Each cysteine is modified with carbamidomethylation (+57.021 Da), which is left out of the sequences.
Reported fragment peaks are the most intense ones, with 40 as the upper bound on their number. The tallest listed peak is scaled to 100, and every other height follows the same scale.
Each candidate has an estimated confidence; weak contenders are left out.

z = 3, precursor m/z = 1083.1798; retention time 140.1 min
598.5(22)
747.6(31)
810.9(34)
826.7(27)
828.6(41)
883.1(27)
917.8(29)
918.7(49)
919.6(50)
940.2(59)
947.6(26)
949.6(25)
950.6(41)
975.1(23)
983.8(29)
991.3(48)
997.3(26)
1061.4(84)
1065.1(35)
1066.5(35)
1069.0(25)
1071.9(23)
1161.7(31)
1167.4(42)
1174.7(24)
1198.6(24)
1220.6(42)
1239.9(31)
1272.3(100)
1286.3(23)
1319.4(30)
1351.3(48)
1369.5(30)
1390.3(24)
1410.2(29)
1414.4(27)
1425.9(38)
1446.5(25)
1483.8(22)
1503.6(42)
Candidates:
  GDEQYIFGDCAINPELDSQGLAEIAVESAK[Label:13C(6)15N(2)] [0.30]
Precursor neutral mass: 3246.518 Da
What each peak is:
m/z 1425.9: y14
m/z 883.1: y17²⁺
m/z 940.2: y18²⁺
m/z 1410.2: y26²⁺
m/z 1369.5: b12
m/z 1483.8: b13

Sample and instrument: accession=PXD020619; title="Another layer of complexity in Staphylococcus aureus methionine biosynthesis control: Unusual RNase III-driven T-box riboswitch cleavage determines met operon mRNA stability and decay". The analysed material came from Staphylococcus aureus subsp. aureus str. Newman. Digested with trypsin. Spectra were acquired by CID fragmentation. The fragment scans are low resolution (about ±0.5 m/z).